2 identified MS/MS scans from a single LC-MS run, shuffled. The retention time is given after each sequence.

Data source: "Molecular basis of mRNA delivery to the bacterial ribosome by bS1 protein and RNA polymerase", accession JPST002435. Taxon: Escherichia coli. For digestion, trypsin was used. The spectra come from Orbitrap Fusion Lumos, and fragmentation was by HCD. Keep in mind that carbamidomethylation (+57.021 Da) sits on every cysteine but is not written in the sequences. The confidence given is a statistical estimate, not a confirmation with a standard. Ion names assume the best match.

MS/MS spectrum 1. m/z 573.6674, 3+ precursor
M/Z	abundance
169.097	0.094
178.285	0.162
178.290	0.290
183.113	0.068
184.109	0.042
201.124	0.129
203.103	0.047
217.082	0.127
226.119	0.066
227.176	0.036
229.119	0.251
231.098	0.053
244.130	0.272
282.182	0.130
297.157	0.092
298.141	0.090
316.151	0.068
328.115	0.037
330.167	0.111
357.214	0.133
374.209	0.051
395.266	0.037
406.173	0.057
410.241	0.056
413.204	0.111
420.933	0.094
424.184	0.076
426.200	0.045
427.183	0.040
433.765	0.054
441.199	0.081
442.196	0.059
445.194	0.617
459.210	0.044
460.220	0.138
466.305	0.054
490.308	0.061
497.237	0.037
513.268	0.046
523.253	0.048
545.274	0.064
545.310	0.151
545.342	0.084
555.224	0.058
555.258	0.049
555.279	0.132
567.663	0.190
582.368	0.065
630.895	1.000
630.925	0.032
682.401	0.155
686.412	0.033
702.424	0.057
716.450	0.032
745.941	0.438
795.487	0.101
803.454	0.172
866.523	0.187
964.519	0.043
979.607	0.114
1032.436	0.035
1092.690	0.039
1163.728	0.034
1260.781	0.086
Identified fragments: 545.34 is y5, 682.40 is y6 +H, 795.49 is y7 +L, 866.52 is y8 +A, 433.77 is y8(2+), 979.61 is y9 +I, 490.31 is y9(2+), 1092.69 is y10 +L, 1163.73 is y11 +A, 582.37 is y11(2+), 1260.78 is y12 +P, 630.90 is y12(2+), 702.42 is y13(2+) +E(me), 745.94 is y14(2+) +S, 803.45 is y15(2+) +D, 229.12 is b2 +LD, 316.15 is b3 +S, 459.21 is b4 +E(me), 298.14 is b3-18, 441.20 is b4-18, 201.12 is a2, 567.66 is precursor-18(3+), 169.10 is int PA, 203.10 is int SE(me)-28, 227.18 is int LI, 231.10 is int SE(me), 282.18 is int PAL, 395.27 is int PALI, 466.31 is int PALIA
Candidate peptides:
- LDSE(me)PALIALHSLLGR	90%
Recorded at 88.5 min

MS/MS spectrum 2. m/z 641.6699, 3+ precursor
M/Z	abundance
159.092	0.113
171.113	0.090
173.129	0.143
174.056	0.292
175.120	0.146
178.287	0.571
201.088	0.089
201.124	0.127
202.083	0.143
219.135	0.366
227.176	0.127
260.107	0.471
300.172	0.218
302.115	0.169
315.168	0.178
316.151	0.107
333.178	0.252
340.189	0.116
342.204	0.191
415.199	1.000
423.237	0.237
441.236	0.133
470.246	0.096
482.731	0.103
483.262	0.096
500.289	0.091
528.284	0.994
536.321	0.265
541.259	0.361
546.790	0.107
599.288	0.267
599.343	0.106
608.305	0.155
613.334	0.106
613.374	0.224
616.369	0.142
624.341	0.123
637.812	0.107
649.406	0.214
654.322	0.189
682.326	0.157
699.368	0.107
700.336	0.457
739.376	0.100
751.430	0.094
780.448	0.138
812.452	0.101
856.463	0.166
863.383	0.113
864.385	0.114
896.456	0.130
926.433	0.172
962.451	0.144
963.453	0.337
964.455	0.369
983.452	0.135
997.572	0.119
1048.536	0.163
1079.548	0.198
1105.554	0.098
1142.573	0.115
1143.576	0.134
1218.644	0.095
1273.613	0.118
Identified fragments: 219.14 is y2 +SL, 333.18 is y3 +N, 616.37 is y6 +GLI, 997.57 is y10, 260.11 is b2 +VC, 470.25 is b4 +PI, 599.29 is b5 +E, 700.34 is b6 +T, 926.43 is b8 +PE, 983.45 is b9 +G, 201.12 is y2-18, 315.17 is y3-18, 316.15 is y3-17, 599.34 is y6-17, 682.33 is b6-18, 340.19 is int PIE, 441.24 is int PIET, 608.31 is int PEGPNI
Candidate peptides:
- VCPIETPEGPNIGLINSL	99%
Recorded at 93.1 min